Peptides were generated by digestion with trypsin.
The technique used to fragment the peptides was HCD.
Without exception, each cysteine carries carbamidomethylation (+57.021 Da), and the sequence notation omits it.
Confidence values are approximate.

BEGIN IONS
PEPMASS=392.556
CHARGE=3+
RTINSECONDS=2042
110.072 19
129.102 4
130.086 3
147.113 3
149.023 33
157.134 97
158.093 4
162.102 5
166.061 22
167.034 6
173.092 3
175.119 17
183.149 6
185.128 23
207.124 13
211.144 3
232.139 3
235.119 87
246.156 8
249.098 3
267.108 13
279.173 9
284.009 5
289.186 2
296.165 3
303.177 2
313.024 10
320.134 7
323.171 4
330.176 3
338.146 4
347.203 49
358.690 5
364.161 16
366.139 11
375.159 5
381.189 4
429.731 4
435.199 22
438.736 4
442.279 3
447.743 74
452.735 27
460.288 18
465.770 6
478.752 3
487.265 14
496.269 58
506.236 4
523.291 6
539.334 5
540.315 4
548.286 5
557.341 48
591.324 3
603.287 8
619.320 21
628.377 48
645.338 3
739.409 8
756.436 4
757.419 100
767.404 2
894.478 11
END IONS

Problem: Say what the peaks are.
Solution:
175.119	y1 +R
246.156	y2 +A
347.203	y3 +T
460.288	y4 +L
557.341	y5 +P
279.173	y5++
628.377	y6 +A
757.419	y7 +Q(deam)
894.478	y8 +H
447.743	y8++
496.269	y9++ +P
185.128	b2 +AL
548.286	b5 +PHQ(deam)
619.320	b6 +A
358.690	b7++ +P
158.093	y1-NH3
330.176	y3-NH3
442.279	y4-H2O
539.334	y5-H2O
540.315	y5-NH3
739.409	y7-H2O
438.736	y8-H2O++
487.265	y9-H2O++
157.134	a2
591.324	a6
173.092	int. TA
183.149	int. LP-CO
207.124	int. PH-CO
211.144	int. LP
235.119	int. PH
267.108	int. HQ(deam)
338.146	int. HQ(deam)A
364.161	int. PHQ(deam)
435.199	int. PHQ(deam)A
645.338	int. PHQ(deam)APL
110.072	imm(H)

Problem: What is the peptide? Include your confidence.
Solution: ALPHQ(deam)APLTAR - very strong

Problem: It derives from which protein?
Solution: Ras-like protein family member 12 (RASL12, Q9NYN1), residues 203 to 213.

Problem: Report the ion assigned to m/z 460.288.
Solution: The ion y4 accounts for m/z 460.288: the last 4 residues (LTAR), charge 1+.